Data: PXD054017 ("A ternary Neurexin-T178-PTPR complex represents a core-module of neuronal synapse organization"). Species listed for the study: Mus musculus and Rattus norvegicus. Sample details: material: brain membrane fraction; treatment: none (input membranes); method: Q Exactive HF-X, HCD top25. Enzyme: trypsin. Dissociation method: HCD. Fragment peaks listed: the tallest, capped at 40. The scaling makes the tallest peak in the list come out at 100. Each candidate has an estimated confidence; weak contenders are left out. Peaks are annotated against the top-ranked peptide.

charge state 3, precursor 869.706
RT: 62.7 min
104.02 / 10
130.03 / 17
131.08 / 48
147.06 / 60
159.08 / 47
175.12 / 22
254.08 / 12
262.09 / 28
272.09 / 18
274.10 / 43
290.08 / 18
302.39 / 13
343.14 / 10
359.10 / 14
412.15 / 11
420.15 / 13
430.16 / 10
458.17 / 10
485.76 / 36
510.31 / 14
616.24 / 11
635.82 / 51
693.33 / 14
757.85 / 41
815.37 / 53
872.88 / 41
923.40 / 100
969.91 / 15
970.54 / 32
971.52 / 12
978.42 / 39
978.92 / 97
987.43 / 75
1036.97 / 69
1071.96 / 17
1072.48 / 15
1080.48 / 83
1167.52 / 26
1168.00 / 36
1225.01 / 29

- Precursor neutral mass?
  2606.096 Da; that is (m/z − 1.00728) times 3.

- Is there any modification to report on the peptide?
  Yes, modified as follows: propionamide on C4.

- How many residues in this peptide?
  22 residues in total.

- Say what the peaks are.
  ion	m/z
y15++	923.40
y16-NH3++	978.92
y18++	1080.48
y16++	987.43
y17++	1036.97
y13++	815.37
y10++	635.82
a2+	131.08
b2+	159.08
b3+	274.10
y14++	872.88
y12++	757.85
y7++	485.76
y19++ isotope	1168.00
y20++	1225.01
C[+71.0371]S internal	262.09
y19++	1167.52
y1+	175.12
DC[+71.0371] internal	290.08
y18-NH3++	1071.96
y18-NH3++ isotope	1072.48
y4-NH3+	510.31
y11++	693.33
b6-H2O+	616.24
EDNA internal	430.16

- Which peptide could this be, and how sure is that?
  SADC[+71.0371]SVQTDDEDNADWEQPVRR
Probability correct: 0.90

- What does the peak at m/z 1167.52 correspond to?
  The annotation at m/z 1167.52 is y19++, which stands for the last 19 residues (CSVQTDDEDNADWEQPVRR), charge 2+.

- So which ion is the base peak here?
  The ion y15++ accounts for m/z 923.40: the last 15 residues (TDDEDNADWEQPVRR), charge 2+.

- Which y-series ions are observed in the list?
  y1, y7, y10, y11, y12, y13, y14, y15, y16, y17, y18, y19 and y20.